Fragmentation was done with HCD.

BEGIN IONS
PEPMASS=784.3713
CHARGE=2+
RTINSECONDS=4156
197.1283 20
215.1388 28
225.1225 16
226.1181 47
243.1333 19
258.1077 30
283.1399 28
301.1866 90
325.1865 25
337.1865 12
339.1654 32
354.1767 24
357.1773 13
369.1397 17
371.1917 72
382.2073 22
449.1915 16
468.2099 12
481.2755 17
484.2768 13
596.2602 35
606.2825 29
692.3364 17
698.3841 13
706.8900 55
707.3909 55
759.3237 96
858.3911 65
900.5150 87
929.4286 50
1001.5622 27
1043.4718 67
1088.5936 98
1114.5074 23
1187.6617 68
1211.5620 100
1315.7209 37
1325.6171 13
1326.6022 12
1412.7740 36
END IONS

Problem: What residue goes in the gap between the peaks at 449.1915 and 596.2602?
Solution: The gap amounts to 147.0687; the matching residue is phenylalanine (F) at residue mass 147.0684.

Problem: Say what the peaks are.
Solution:
  215.1388 a2+
  225.1225 b2-H2O+
  243.1333 b2+
  283.1399 int NPA
  325.1865 int LNP
  339.1654 b3-H2O+
  354.1767 int PANA
  357.1773 b3+
  449.1915 y3+
  596.2602 y4+
  606.2825 y10++
  692.3364 b7-H2O+
  759.3237 y5+
  858.3911 y6+
  929.4286 y7+
  1043.4718 y8+
  1114.5074 y9+
  1211.5620 y10+

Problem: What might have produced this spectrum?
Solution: ELNPANAVYFC[Carbamidomethyl]NR 99%

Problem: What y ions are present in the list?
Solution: y3, y4, y5, y6, y7, y8, y9 and y10.

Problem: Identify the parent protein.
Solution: Small glutamine-rich tetratricopeptide repeat-containing protein alpha (SGTA, O43765), residues 119 to 131.

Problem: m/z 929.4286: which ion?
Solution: m/z 929.4286 represents y7+, namely the last 7 residues (AVYFCNR), charge 1+.